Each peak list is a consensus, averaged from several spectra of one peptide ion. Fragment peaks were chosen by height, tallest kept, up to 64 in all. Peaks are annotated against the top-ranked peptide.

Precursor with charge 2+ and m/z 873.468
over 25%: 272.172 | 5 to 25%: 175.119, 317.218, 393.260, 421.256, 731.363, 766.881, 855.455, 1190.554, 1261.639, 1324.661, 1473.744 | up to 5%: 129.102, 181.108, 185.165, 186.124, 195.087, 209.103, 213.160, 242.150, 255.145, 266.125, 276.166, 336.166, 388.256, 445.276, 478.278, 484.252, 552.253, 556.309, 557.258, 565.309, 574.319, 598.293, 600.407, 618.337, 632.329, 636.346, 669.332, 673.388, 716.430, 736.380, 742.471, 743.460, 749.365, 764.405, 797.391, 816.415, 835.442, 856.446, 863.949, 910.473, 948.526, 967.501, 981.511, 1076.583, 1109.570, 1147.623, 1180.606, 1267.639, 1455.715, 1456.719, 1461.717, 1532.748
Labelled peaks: 175.12 y1, 272.17 y2, 484.25 y4, 213.16 b2, 421.26 b4, 478.28 b5, 565.31 b6, 636.35 b7, 255.15 y2-NH3, 618.34 b7-H2O, 185.17 a2, 393.26 a4, 181.11 int. AH-CO, 195.09 int. HG, 209.10 int. AH, 242.15 int. LQ, 266.13 int. AHG
Possible identities:
* IVAHGSAKALQAN(+0.98)PDPR, probability 65%
* IVAHGSAKALQ(+0.98)ANPDPR, probability 30%
Same sequence; the site is what is uncertain.

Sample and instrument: Organism: Escherichia coli. The spectra were recorded with HCD fragmentation.